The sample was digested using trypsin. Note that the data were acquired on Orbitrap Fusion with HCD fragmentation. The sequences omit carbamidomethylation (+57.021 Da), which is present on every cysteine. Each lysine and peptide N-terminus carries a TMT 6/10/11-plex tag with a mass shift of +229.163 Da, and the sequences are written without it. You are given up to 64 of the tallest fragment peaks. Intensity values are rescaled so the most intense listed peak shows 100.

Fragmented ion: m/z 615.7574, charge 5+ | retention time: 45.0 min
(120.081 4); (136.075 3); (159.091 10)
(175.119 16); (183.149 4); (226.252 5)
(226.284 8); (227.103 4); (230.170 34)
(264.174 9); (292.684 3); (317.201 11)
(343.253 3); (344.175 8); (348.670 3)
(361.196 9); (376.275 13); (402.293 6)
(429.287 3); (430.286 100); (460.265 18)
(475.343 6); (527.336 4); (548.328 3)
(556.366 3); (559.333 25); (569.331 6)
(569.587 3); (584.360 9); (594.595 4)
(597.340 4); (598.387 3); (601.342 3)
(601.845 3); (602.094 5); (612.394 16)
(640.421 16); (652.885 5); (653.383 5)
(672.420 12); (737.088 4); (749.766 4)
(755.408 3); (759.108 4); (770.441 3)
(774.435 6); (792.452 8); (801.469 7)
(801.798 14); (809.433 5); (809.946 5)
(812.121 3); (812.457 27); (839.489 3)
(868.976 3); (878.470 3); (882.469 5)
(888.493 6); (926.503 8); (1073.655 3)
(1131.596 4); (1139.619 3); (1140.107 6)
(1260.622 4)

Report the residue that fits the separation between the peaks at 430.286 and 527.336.
The residue mass of proline (P) is 97.053, which matches the gap of 97.050.

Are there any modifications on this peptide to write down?
The answer is no.

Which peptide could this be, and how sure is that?
SLPLPEKPHKEENSEIVVWR
Posterior probability: 99%

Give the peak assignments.
159.091: immonium W
175.119: y1
227.103: internal PE
230.170: cleaved tag
317.201: b1
344.175: y2-NH3
361.196: y2
402.293: a2
430.286: b2
460.265: y3
527.336: b3
559.333: y4
584.360: internal PEK
612.394: b7++
640.421: b4
672.420: y5
737.088: y14+++
801.469: y6
801.798: b15+++
809.433: y11++
812.457: y16+++
839.489: b16+++
868.976: y12-H2O++
888.493: y7
926.503: y13++
1131.596: y9
1260.622: y10

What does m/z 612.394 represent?
The ion at m/z 612.394 is b7++, corresponding to the first 7 residues (SLPLPEK), charge 2+.

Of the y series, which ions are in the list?
y1, y2, y3, y4, y5, y6, y7, y9, y10, y11, y13, y14 and y16.

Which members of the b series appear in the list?
b1, b2, b3, b4, b7, b15 and b16.